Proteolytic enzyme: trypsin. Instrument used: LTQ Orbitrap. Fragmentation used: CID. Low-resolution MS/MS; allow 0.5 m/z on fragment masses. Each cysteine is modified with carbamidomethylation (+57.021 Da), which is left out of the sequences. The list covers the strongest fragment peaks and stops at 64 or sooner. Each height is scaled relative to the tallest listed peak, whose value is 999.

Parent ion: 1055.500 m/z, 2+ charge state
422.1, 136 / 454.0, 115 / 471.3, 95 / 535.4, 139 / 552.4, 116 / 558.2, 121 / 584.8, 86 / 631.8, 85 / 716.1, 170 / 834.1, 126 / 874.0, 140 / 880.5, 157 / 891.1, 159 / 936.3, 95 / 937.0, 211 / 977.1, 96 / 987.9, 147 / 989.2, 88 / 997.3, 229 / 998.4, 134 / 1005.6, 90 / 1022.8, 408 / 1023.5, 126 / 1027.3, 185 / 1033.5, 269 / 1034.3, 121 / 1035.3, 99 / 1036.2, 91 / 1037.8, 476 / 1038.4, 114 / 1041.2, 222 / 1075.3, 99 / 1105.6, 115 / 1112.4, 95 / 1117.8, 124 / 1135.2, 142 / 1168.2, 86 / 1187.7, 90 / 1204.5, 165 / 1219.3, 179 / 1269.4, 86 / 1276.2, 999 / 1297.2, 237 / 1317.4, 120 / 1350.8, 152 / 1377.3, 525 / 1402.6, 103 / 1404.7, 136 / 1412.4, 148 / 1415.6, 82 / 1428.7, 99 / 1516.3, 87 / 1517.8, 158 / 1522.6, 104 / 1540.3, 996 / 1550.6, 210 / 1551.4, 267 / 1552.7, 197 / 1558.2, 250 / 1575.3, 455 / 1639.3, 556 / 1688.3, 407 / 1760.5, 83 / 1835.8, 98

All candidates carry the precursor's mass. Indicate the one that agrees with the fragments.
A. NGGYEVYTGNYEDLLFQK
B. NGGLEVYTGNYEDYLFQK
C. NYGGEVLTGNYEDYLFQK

Best fit: B
Count the b and y ions that match: 7 for A, 19 for B and 16 for C.

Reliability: near certain, 99%
Identified fragments: 716.1 -> b7-NH3, 834.1 -> b8, 874.0 -> b9-NH3, 891.1 -> b9, 977.1 -> a10, 1168.2 -> b11, 1219.3 -> y9, 1276.2 -> y10, 1297.2 -> b12, 1377.3 -> y11, 1412.4 -> b13, 1540.3 -> y12, 1575.3 -> b14, 1639.3 -> y13, 1688.3 -> b15